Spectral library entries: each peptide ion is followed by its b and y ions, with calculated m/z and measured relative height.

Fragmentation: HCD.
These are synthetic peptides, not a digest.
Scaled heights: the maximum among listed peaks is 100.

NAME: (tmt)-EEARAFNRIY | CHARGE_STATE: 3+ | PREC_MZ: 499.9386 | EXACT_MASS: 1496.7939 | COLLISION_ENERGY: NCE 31
n | Ion m/z | intensity | Annotation
----- | ----- | ----- | -----
1 | 182.081 | 11 | y1
2 | 295.165 | 2 | y2
3 | 358.200 | 12 | b4 2+
4 | 359.213 | 12 | b1
5 | 393.719 | 3 | b5 2+
6 | 451.266 | 2 | y3
7 | 467.253 | 8 | b6 2+
8 | 488.255 | 57 | b2
9 | 505.780 | 100 | y8 2+
10 | 524.275 | 10 | b7 2+
11 | 559.292 | 8 | b3
12 | 565.309 | 11 | y4
13 | 570.301 | 6 | y9 2+
14 | 712.378 | 17 | y5
15 | 783.415 | 23 | y6

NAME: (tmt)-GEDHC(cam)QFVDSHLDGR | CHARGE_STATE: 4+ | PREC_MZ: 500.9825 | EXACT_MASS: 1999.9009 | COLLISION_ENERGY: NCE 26
n | Ion m/z | intensity | Annotation
----- | ----- | ----- | -----
1 | 175.119 | 8 | y1
2 | 232.140 | 27 | y2
3 | 299.159 | 17 | y5 2+
4 | 334.664 | 20 | b4 2+
5 | 342.675 | 100 | y6 2+
6 | 347.167 | 16 | y3
7 | 414.679 | 16 | b5 2+
8 | 416.234 | 9 | b2
9 | 445.203 | 10 | y11 3+
10 | 449.723 | 3 | y8 2+
11 | 460.251 | 48 | y4
12 | 478.708 | 28 | b6 2+
13 | 490.890 | 9 | y12 3+
14 | 514.560 | 22 | b11 3+
15 | 523.257 | 11 | y9 2+
16 | 529.232 | 13 | y13 3+
17 | 531.261 | 23 | b3
18 | 552.242 | 27 | b7 2+
19 | 590.597 | 12 | b13 3+
20 | 597.310 | 9 | y5
21 | 601.777 | 8 | b8 2+
22 | 659.290 | 96 | b9 2+
23 | 667.301 | 20 | y11 2+
24 | 668.320 | 20 | b4
25 | 684.342 | 5 | y6
26 | 702.806 | 12 | b10 2+
27 | 799.369 | 9 | y7
28 | 898.438 | 4 | y8
29 | 1045.506 | 4 | y9

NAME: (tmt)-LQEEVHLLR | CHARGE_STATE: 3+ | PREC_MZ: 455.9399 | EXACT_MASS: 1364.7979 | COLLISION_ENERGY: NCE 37
n | Ion m/z | intensity | Annotation
----- | ----- | ----- | -----
1 | 175.119 | 48 | y1
2 | 269.677 | 86 | y4 2+
3 | 288.203 | 33 | y2
4 | 319.211 | 8 | y5 2+
5 | 343.254 | 51 | b1
6 | 401.287 | 93 | y3
7 | 471.313 | 63 | b2
8 | 483.266 | 6 | b6 2+
9 | 538.346 | 91 | y4
10 | 600.355 | 81 | b3
11 | 637.414 | 24 | y5
12 | 729.398 | 100 | b4
13 | 766.457 | 11 | y6
14 | 828.466 | 26 | b5
15 | 895.500 | 7 | y7
16 | 1023.558 | 4 | y8

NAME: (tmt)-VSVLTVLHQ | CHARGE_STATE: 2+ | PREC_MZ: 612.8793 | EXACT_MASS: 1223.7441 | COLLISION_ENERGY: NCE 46
n | Ion m/z | intensity | Annotation
----- | ----- | ----- | -----
1 | 147.076 | 16 | y1
2 | 284.135 | 27 | y2
3 | 329.239 | 32 | b1
4 | 397.219 | 1 | y3
5 | 416.271 | 59 | b2
6 | 515.339 | 100 | b3
7 | 628.423 | 97 | b4
8 | 729.471 | 85 | b5
9 | 828.539 | 11 | b6
10 | 941.623 | 1 | b7

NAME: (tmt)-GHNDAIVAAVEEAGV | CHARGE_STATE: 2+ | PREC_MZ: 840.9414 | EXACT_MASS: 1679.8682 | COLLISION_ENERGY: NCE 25
n | Ion m/z | intensity | Annotation
----- | ----- | ----- | -----
1 | 175.108 | 3 | y2
2 | 246.145 | 4 | y3
3 | 375.187 | 4 | y4
4 | 468.759 | 16 | b7 2+
5 | 504.277 | 52 | b8 2+
6 | 539.796 | 100 | b9 2+
7 | 589.330 | 36 | b10 2+
8 | 603.298 | 3 | y6
9 | 653.851 | 48 | b11 2+
10 | 674.336 | 2 | y7
11 | 718.373 | 63 | b12 2+
12 | 724.358 | 3 | b5
13 | 745.373 | 3 | y8
14 | 753.891 | 24 | b13 2+
15 | 782.402 | 14 | b14 2+
16 | 837.442 | 12 | b6
17 | 844.441 | 1 | y9
18 | 936.510 | 17 | b7
19 | 1007.547 | 12 | b8
20 | 1078.584 | 14 | b9
21 | 1177.653 | 14 | b10
22 | 1306.695 | 4 | b11

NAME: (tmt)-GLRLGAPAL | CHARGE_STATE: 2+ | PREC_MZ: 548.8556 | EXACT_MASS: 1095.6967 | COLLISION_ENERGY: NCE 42
n | Ion m/z | intensity | Annotation
----- | ----- | ----- | -----
1 | 132.102 | 13 | y1
2 | 203.139 | 22 | y2
3 | 287.192 | 13 | b1
4 | 300.192 | 100 | y3
5 | 335.234 | 4 | b4 2+
6 | 363.745 | 25 | b5 2+
7 | 371.229 | 6 | y4
8 | 399.263 | 35 | b6 2+
9 | 400.276 | 21 | b2
10 | 447.790 | 52 | b7 2+
11 | 483.308 | 19 | b8 2+
12 | 541.334 | 3 | y6
13 | 556.377 | 5 | b3
14 | 697.436 | 6 | y7
15 | 726.482 | 10 | b5
16 | 797.519 | 17 | b6
17 | 810.520 | 4 | y8
18 | 965.609 | 3 | b8

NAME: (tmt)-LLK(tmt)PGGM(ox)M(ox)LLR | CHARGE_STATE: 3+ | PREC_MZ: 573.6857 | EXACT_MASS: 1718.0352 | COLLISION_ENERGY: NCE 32
n | Ion m/z | intensity | Annotation
----- | ----- | ----- | -----
1 | 175.119 | 53 | y1
2 | 288.203 | 3 | y2
3 | 343.254 | 21 | b1
4 | 401.287 | 5 | y3
5 | 407.302 | 100 | b3 2+
6 | 453.730 | 2 | y8 2+
7 | 455.828 | 1 | b4 2+
8 | 456.338 | 13 | b2
9 | 484.339 | 6 | b5 2+
10 | 512.850 | 12 | b6 2+
11 | 548.323 | 4 | y4
12 | 586.367 | 23 | b7 2+
13 | 632.359 | 5 | y9 2+
14 | 659.885 | 18 | b8 2+
15 | 688.901 | 8 | y10 2+
16 | 716.427 | 16 | b9 2+
17 | 772.969 | 10 | b10 2+
18 | 813.596 | 4 | b3
19 | 906.454 | 10 | y8

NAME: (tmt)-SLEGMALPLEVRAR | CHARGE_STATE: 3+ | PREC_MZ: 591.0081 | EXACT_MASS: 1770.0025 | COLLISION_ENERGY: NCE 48
n | Ion m/z | intensity | Annotation
----- | ----- | ----- | -----
1 | 175.119 | 21 | y1
2 | 246.156 | 10 | y2
3 | 251.166 | 11 | y4 2+
4 | 315.688 | 1 | y5 2+
5 | 317.202 | 24 | b1
6 | 372.230 | 2 | y6 2+
7 | 420.756 | 16 | y7 2+
8 | 430.286 | 21 | b2
9 | 477.298 | 1 | y8 2+
10 | 501.326 | 7 | y4
11 | 559.329 | 28 | b3
12 | 578.337 | 4 | y10 2+
13 | 616.350 | 100 | b4
14 | 630.368 | 4 | y5
15 | 743.452 | 3 | y6
16 | 747.391 | 45 | b5
17 | 818.428 | 16 | b6
18 | 840.505 | 9 | y7
19 | 931.512 | 2 | b7

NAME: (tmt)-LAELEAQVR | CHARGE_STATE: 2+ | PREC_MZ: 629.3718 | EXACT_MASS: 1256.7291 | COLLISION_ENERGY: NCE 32
n | Ion m/z | intensity | Annotation
----- | ----- | ----- | -----
1 | 175.119 | 71 | y1
2 | 274.187 | 5 | y2
3 | 343.254 | 65 | b1
4 | 402.246 | 4 | y3
5 | 414.291 | 24 | b2
6 | 473.283 | 65 | y4
7 | 543.334 | 49 | b3
8 | 602.326 | 11 | y5
9 | 656.418 | 34 | b4
10 | 715.410 | 40 | y6
11 | 785.461 | 94 | b5
12 | 844.452 | 26 | y7
13 | 856.498 | 46 | b6
14 | 915.489 | 100 | y8
15 | 984.556 | 53 | b7
16 | 1083.625 | 31 | b8

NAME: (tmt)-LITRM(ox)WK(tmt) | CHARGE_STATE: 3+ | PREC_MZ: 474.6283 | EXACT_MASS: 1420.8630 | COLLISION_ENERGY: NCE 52
n | Ion m/z | intensity | Annotation
----- | ----- | ----- | -----
1 | 343.254 | 100 | b1
2 | 357.247 | 10 | b4 2+
3 | 376.276 | 50 | y1
4 | 456.338 | 44 | b2
5 | 557.386 | 15 | b3
6 | 562.355 | 15 | y2
7 | 1046.602 | 3 | b6

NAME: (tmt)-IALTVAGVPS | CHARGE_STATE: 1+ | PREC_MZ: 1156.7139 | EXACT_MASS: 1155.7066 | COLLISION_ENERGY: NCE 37
n | Ion m/z | intensity | Annotation
----- | ----- | ----- | -----
1 | 203.103 | 6 | y2
2 | 343.254 | 45 | b1
3 | 414.291 | 80 | b2
4 | 527.375 | 73 | b3
5 | 628.423 | 100 | b4
6 | 727.492 | 42 | b5
7 | 798.529 | 48 | b6
8 | 855.550 | 76 | b7
9 | 954.619 | 7 | b8

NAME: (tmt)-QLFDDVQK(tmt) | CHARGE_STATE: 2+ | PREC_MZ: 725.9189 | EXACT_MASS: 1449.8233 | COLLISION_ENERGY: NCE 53
n | Ion m/z | intensity | Annotation
----- | ----- | ----- | -----
1 | 358.229 | 100 | b1
2 | 376.276 | 17 | y1
3 | 471.313 | 13 | b2
4 | 504.334 | 4 | y2
5 | 603.403 | 2 | y3
6 | 618.381 | 2 | b3
7 | 733.408 | 5 | b4
8 | 848.435 | 6 | b5

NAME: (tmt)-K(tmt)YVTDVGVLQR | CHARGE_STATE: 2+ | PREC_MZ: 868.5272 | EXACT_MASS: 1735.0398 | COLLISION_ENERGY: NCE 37
n | Ion m/z | intensity | Annotation
----- | ----- | ----- | -----
1 | 175.119 | 24 | y1
2 | 303.178 | 4 | y2
3 | 416.262 | 2 | y3
4 | 533.321 | 26 | b5 2+
5 | 572.352 | 6 | y5
6 | 582.855 | 9 | b6 2+
7 | 587.428 | 25 | b1
8 | 611.366 | 40 | b7 2+
9 | 660.900 | 20 | b8 2+
10 | 671.420 | 100 | y6
11 | 717.442 | 11 | b9 2+
12 | 750.491 | 13 | b2
13 | 781.471 | 3 | b10 2+
14 | 786.447 | 5 | y7
15 | 849.560 | 10 | b3
16 | 887.495 | 5 | y8
17 | 950.608 | 7 | b4
18 | 986.563 | 8 | y9
19 | 1065.635 | 64 | b5
20 | 1149.626 | 16 | y10
21 | 1164.703 | 8 | b6
22 | 1221.724 | 19 | b7
23 | 1320.793 | 11 | b8
24 | 1433.877 | 5 | b9
25 | 1561.935 | 15 | b10